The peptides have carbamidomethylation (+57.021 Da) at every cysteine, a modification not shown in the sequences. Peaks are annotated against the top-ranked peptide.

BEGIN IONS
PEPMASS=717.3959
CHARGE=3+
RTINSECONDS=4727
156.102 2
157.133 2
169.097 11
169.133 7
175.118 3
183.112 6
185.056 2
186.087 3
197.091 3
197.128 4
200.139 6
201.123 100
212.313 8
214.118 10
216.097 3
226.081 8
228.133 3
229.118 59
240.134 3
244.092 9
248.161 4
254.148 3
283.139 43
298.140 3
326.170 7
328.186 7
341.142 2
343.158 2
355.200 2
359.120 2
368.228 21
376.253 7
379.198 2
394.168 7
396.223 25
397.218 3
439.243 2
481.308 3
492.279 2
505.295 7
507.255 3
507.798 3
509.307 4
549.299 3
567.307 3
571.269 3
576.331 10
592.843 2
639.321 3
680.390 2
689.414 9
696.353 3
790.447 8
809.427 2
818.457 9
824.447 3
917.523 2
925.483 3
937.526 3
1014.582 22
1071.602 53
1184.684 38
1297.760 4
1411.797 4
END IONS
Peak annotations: 248.161 -> y2 | 376.253 -> y3 | 505.295 -> y4 | 576.331 -> y5 | 689.414 -> y6 | 818.457 -> y7 | 917.523 -> y8 | 1014.582 -> y9 | 507.798 -> y9++ | 1071.602 -> y10 | 1184.684 -> y11 | 592.843 -> y11++ | 1297.760 -> y12 | 1411.797 -> y13 | 790.447 -> y15++ | 229.118 -> b2 | 328.186 -> b3 | 571.269 -> b5 | 201.123 -> a2 | 169.097 -> internal PA | 169.133 -> internal PV-CO | 186.087 -> internal AN | 197.128 -> internal PV | 200.139 -> internal NI-CO | 214.118 -> internal VN | 216.097 -> internal NE-CO | 226.081 -> internal NE-H2O | 228.133 -> internal NI | 244.092 -> internal NE | 254.148 -> internal GPV | 283.139 -> internal PAN | 298.140 -> internal EPA | 326.170 -> internal PVE | 341.142 -> internal NEP | 343.158 -> internal VNE | 396.223 -> internal PANI | 509.307 -> internal PANIL
Best match: DLVNEPANILGPVELAEKTK
Estimated confidence: 99%
Share of listed intensity explained: 83%; Measured neutral mass: 2149.166 Da; Order not fixed by the main ion series: D1-L2, N4-E5, P6-A7, T19-K20

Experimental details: This sample is of Hyphomicrobium sp. MC8b origin. Cell pellets lysed in LDS buffer with bead beating; short SDS-PAGE, single gel band in-gel trypsin digestion; nanoLC C18 90-min gradient on Q Exactive HF, Top20 data-dependent HCD, label-free quantification. Recorded for this sample: strain: MC8b; material: cells; medium: mineral minimal medium; time: exponential phase; genome: PRJEB40967. The peptides come from proteins digested with trypsin. The mass spectrometer was Q Exactive HF.